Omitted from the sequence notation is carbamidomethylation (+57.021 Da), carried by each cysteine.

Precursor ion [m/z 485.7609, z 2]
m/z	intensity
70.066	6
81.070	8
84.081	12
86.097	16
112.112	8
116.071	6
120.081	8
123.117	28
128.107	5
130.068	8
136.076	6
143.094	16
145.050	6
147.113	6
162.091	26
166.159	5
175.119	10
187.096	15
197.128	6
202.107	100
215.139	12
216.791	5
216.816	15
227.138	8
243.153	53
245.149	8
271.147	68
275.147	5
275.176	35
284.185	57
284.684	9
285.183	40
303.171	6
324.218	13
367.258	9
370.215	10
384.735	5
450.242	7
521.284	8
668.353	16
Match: [Delta:H(2)C(2)]-LYFAGFAR
How sure: tentative
Peak assignments: 86.097 [imm L/I], 112.112 [a1+], 120.081 [imm F], 136.076 [imm Y], 175.119 [y1+], 275.176 [a2+], 303.171 [b2+], 450.242 [b3+], 521.284 [b4+], 668.353 [y6+]

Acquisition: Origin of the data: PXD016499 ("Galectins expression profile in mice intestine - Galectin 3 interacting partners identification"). Material from Mus musculus was analysed. Enzyme used for proteolysis: trypsin. Precursors were fragmented using HCD.